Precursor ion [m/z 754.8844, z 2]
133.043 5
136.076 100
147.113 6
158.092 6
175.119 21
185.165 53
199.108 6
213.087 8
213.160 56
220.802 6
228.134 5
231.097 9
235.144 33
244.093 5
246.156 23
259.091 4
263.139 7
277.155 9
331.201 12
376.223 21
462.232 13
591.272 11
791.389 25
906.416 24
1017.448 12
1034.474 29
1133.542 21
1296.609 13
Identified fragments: [(175.12, "y1"), (246.16, "y2"), (462.23, "y4"), (591.27, "y5"), (791.39, "y7"), (906.42, "y8"), (1034.47, "y9"), (1133.54, "y10"), (1296.61, "y11"), (213.16, "b2"), (376.22, "b3"), (158.09, "y1-NH3"), (1017.45, "y9-NH3"), (185.17, "a2"), (228.13, "VQ internal"), (235.14, "YV-CO internal"), (244.09, "QD internal"), (263.14, "YV internal"), (277.16, "LY internal"), (136.08, "immonium Y")]
Peptide matches:
- VLYVQDSLESEAR - 0.99
Mods: none
Formula: C65H105N17O24
Error: +1.6 ppm
Backbone bonds with an ion: 9 of 12
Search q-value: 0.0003
Protein: Prolyl endopeptidase (PREP, A0A9L0R1L6)
Position in protein: 99-111
Taxon: Equus caballus
Neutral mass: 1507.754 Da

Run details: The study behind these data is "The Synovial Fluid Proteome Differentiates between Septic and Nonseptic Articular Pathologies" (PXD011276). Biological source: Equus caballus. Sample conditions: material: synovial fluid; health: healthy; collection: post mortem, abattoir; extract: ProteoMiner low-abundance protein enrichment, on-bead tryptic digest. Digestion protease: trypsin. Spectra were acquired on Q Exactive.